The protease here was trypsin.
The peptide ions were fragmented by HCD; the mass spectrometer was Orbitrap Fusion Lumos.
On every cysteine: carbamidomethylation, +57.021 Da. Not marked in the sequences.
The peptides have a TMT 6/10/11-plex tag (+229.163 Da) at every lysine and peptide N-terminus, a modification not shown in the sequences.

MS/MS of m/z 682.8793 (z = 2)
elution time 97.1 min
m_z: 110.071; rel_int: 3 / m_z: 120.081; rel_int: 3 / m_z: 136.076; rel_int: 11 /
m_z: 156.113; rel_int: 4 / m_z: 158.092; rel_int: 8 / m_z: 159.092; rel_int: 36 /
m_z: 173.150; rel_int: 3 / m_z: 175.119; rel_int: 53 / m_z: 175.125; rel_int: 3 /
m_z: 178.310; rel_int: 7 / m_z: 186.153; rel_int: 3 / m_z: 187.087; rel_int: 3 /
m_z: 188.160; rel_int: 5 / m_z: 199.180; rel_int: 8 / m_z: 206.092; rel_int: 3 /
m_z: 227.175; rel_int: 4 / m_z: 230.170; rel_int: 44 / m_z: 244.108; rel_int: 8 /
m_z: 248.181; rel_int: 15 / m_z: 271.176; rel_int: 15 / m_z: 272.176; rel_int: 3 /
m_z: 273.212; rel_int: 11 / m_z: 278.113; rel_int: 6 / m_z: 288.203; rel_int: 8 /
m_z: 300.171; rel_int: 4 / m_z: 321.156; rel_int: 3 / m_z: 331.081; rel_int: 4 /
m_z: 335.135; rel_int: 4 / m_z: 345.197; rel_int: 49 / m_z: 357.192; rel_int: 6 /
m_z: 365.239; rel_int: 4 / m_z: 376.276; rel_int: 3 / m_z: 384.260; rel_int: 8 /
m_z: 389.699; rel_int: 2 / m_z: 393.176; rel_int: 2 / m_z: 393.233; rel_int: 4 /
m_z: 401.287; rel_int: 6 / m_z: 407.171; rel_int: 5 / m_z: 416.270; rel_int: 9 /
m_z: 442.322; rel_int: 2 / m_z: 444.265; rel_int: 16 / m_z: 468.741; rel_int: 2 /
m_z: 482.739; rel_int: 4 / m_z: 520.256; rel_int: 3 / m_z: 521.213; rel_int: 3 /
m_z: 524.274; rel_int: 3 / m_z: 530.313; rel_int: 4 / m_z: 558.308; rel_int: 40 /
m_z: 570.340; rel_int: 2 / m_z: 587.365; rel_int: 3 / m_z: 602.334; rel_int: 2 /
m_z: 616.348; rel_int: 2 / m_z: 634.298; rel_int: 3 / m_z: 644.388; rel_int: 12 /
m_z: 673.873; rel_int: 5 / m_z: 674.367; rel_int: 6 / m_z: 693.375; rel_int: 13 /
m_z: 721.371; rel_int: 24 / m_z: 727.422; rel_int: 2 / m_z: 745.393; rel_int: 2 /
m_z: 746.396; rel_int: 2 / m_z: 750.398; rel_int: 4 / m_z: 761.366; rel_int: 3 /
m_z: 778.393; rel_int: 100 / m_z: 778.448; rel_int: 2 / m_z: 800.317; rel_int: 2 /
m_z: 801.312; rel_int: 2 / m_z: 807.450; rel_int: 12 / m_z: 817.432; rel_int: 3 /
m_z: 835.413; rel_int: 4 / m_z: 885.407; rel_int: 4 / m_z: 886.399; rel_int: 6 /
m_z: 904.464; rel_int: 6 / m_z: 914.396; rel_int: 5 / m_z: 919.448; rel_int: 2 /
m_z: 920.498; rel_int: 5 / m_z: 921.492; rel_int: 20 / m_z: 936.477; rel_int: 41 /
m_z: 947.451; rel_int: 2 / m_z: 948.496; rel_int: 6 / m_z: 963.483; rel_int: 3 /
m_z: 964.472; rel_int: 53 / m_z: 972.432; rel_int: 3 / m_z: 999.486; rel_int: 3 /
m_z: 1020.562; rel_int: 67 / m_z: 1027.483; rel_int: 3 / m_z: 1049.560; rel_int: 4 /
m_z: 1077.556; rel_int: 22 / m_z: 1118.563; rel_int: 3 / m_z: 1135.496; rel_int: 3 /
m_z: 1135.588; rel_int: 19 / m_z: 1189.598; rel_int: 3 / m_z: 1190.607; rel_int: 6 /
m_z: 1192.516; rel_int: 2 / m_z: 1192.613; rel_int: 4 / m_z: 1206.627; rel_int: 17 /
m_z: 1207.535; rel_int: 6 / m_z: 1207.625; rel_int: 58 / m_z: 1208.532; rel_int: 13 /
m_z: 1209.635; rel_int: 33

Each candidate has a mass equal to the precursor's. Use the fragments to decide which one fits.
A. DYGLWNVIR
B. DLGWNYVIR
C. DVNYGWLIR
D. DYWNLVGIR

Candidate C: DVNYGWLIR.

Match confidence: 0.99
Ion assignments:
136.076 Y immonium
158.092 y1-17
159.092 W immonium
175.119 y1
199.180 int LI-28
227.175 int LI
230.170 whole tag
244.108 int GW
271.176 y2-17
272.176 int WL-28
278.113 int NY
288.203 y2
300.171 int WL
335.135 int NYG
345.197 b1
357.192 int GWL
384.260 y3-17
401.287 y3
407.171 int YGW
416.270 a2
444.265 b2
520.256 int YGWL
521.213 int NYGW
530.313 a3
558.308 b3
570.340 y4-17
587.365 y4
644.388 y5
673.873 precursor-18^2
674.367 precursor-17^2
693.375 a4
721.371 b4
750.398 a5
761.366 b5-17
778.393 b5
807.450 y6
904.464 y7-17
921.492 y7
936.477 a6
947.451 b6-17
964.472 b6
1020.562 y8
1049.560 a7
1077.556 b7